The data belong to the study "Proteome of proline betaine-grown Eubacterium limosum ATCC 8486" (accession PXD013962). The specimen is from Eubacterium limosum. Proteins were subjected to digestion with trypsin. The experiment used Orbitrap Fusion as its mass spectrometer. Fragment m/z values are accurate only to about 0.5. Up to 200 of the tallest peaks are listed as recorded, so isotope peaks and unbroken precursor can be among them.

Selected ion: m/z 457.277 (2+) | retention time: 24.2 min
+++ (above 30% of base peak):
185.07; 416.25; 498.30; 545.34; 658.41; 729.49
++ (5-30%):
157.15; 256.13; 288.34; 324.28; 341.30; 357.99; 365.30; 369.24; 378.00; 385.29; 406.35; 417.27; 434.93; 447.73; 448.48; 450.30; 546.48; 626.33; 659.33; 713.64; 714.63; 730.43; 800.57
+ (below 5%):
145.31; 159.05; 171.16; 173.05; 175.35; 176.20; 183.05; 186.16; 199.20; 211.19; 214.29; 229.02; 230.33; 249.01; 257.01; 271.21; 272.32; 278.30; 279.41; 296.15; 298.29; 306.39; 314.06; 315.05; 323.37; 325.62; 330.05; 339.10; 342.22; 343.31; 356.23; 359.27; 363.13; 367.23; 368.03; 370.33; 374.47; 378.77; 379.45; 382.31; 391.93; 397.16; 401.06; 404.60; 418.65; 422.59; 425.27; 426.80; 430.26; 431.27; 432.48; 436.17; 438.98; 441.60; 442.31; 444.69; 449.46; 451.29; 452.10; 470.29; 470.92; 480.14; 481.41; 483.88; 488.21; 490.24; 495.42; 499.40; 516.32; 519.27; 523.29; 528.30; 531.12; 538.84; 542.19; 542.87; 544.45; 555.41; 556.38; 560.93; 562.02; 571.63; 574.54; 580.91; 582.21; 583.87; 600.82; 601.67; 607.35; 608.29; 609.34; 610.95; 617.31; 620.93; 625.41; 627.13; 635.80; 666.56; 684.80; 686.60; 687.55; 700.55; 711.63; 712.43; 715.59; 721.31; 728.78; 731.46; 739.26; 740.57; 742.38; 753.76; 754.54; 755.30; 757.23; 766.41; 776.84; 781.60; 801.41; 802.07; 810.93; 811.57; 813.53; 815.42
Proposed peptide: LAALEGAIR
Certainty: secure
Mods: none
Monoisotopic mass: 912.5393 Da
Cleavages seen: 7 of 8
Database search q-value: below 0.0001
Protein: TfoX/Sxy family DNA transformation protein (B2M23_09015, A0A0U3GBA3)
Observed mass: 912.539 Da
Marked peaks:
  288.34 y2
  359.27 y3
  416.25 y4
  545.34 y5
  658.41 y6
  729.49 y7
  365.30 y7++
  800.57 y8
  185.07 b2
  256.13 b3
  369.24 b4
  498.30 b5
  626.33 b7
  528.30 y5-NH3
  157.15 a2 or y1-H2O
  341.30 a4 or y3-H2O
  448.48 prec-H2O++
  370.33 b4 isotope
  417.27 y4 isotope
  499.40 b5 isotope
  546.48 y5 isotope
  659.33 y6 isotope
  730.43 y7 isotope
  801.41 y8 isotope